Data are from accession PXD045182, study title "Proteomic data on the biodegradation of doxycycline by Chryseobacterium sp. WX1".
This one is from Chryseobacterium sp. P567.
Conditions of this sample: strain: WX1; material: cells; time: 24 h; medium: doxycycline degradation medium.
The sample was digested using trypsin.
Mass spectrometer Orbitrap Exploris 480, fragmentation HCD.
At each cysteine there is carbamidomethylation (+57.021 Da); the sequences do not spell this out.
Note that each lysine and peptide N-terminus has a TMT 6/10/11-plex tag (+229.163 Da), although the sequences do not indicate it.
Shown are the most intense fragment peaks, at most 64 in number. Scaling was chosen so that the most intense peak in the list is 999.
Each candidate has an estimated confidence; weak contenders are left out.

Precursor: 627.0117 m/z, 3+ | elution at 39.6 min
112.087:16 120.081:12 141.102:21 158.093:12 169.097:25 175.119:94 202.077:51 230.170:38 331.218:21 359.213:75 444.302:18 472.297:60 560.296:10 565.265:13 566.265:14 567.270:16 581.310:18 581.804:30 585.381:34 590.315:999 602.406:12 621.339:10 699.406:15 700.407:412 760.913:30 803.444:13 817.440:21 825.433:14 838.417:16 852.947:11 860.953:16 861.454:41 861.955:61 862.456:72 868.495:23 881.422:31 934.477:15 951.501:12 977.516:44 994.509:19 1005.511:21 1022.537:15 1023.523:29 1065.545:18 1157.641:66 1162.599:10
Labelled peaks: none
Assignment: no reliable match
Measured neutral mass: 1878.013 Da